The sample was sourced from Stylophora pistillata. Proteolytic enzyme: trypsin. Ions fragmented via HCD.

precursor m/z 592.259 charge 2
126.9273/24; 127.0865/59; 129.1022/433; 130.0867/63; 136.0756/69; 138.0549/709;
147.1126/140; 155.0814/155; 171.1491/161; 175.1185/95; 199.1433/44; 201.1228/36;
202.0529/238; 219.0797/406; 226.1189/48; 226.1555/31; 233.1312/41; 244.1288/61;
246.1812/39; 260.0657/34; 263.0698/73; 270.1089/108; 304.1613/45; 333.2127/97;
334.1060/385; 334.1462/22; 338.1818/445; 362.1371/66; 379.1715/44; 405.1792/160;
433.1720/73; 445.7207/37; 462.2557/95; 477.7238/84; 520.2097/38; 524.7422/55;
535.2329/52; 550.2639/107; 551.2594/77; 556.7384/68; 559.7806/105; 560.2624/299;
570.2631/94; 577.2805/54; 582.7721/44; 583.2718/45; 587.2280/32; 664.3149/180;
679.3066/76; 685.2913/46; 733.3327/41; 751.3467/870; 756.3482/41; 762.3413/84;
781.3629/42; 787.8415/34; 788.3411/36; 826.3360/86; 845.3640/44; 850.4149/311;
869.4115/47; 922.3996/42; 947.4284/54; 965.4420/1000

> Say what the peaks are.
147.1126 (y1); 246.1812 (y2); 333.2127 (y3); 462.2557 (y4); 577.2805 (y5); 664.3149 (y6); 751.3467 (y7); 850.4149 (y8); 965.4420 (y9); 556.7384 (y10++); 219.0797 (b2); 334.1060 (b3); 433.1720 (b4); 520.2097 (b5); 129.1022 (y1-H2O); 130.0867 (y1-NH3); 733.3327 (y7-H2O); 947.4284 (y9-H2O); 524.7422 (y10-CH4SO++); 155.0814 (b2-CH4SO); 270.1089 (b3-CH4SO); 405.1792 (a4); 560.2624 (parent-CH4SO++); 263.0698 (int. M[+15.9949]D); 362.1371 (int. M[+15.9949]DV)

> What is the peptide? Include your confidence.
AM[+15.9949]DVSSDESVK, 99%

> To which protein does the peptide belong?
Retinol dehydrogenase 8 (RDH8, A0A2B4SCY7), residues 63 to 73.

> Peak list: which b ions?
b2, b3, b4 and b5.

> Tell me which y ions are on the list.
y1, y2, y3, y4, y5, y6, y7, y8, y9 and y10.